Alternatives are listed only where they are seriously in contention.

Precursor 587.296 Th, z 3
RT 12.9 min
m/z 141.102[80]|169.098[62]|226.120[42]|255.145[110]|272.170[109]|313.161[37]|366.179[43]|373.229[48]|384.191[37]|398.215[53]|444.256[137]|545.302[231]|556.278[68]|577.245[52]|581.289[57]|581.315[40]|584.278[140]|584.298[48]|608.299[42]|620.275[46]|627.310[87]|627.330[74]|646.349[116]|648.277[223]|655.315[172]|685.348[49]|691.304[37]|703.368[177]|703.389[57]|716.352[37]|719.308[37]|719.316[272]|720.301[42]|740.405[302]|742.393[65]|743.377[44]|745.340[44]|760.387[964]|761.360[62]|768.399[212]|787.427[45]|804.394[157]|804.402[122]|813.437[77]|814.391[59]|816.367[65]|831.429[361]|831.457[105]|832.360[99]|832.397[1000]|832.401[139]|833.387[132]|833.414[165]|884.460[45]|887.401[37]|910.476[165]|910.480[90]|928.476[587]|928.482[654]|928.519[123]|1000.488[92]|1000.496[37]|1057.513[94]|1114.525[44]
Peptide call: ASM(ox)RGEALPAGGTTATPR
ID confidence: confident, 99%
Modified residues: oxidation on M3
Formula: C71H122N24O26S
Neutral mass: 1758.866 Da
Order not fixed by the main ion series: A1-E6, A15-T16, P17-R18
Fragment ions:
- 141.10: internal-PA-CO
- 169.10: internal-PA
- 226.12: internal-PAG
- 255.15: y2-NH3
- 272.17: y2
- 384.19: internal-PAGGT
- 398.22: b4-CH4SO
- 444.26: y4
- 545.30: y5
- 581.29: prec-H2O+++
- 584.28: b6-CH4SO
- 608.30: b13++
- 620.28: a6
- 646.35: y6
- 648.28: b6
- 655.32: b7-CH4SO
- 703.37: y7
- 719.32: b7
- 742.39: y8-H2O
- 743.38: y8-NH3
- 760.39: y8
- 768.40: b8-CH4SO
- 804.40: a8
- 814.39: b8-H2O
- 831.43: y9
- 832.40: b8
- 833.39: b8 isotope
- 833.41: b8 isotope
- 910.48: y10-H2O
- 928.48: y10
- 1000.49: b10
- 1057.51: b11
- 1114.53: b12

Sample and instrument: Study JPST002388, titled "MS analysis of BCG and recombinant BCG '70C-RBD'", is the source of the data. Conditions of this sample: organism: Mycobacterium bovis BCG; medium: Sauton medium; extract: SDS-PAGE gel band, in-gel trypsin digest. The proteins had been digested by trypsin. Instrument used: TripleTOF 5600.